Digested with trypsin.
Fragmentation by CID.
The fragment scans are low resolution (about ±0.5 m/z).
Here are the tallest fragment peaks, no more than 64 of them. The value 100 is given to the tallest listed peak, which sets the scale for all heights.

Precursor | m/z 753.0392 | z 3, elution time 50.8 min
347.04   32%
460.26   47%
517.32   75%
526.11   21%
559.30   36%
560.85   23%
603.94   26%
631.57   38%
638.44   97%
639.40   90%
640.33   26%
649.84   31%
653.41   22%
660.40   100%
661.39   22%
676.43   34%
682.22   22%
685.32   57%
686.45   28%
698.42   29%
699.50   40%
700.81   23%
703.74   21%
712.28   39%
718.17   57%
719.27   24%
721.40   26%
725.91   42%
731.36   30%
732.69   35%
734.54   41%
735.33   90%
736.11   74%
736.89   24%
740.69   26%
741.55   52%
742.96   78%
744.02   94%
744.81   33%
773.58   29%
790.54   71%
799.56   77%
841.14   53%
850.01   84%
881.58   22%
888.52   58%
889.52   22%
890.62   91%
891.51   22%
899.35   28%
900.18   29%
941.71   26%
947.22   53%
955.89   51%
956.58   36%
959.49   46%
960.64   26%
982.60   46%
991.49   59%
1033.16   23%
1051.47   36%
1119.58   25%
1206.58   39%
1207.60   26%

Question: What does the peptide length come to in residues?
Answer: 22 residues in total.

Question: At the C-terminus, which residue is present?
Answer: Arginine, written R.

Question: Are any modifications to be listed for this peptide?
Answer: Yes. To be listed: carbamidomethylation on C7 and carbamidomethylation on C13.

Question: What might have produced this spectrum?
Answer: AAVHSAC[+57.0215]GPTVSC[+57.0215]ADITVLATR, 99%

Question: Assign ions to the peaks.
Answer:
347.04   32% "y3"
460.26   47% "y4"
517.32   75% "?"
526.11   21% "b11++"
559.30   36% "y5"
560.85   23% "?"
603.94   26% "y11++"
631.57   38% "?"
638.44   97% "?"
639.40   90% "?"
640.33   26% "?"
649.84   31% "b13++"
653.41   22% "y12++"
660.40   100% "y6"
661.39   22% "y6 iso1"
676.43   34% "?"
682.22   22% "?"
685.32   57% "b14++"
686.45   28% "?"
698.42   29% "?"
699.50   40% "?"
700.81   23% "?"
703.74   21% "y13++"
712.28   39% "?"
718.17   57% "?"
719.27   24% "?"
721.40   26% "?"
725.91   42% "?"
731.36   30% "?"
732.69   35% "?"
734.54   41% "?"
735.33   90% "?"
736.11   74% "?"
736.89   24% "?"
740.69   26% "?"
741.55   52% "?"
742.96   78% "b15++"
744.02   94% "?"
744.81   33% "?"
773.58   29% "y7"
790.54   71% "?"
799.56   77% "b16++"
841.14   53% "?"
850.01   84% "b17++"
881.58   22% "?"
888.52   58% "y8"
889.52   22% "y8 iso1"
890.62   91% "?"
891.51   22% "?"
899.35   28% "b18++"
900.18   29% "?"
941.71   26% "?"
947.22   53% "?"
955.89   51% "b19++"
956.58   36% "?"
959.49   46% "y9"
960.64   26% "y9 iso1"
982.60   46% "?"
991.49   59% "b20++"
1033.16   23% "b21-H2O++"
1051.47   36% "b11"
1119.58   25% "y10"
1206.58   39% "y11"
1207.60   26% "y11 iso1"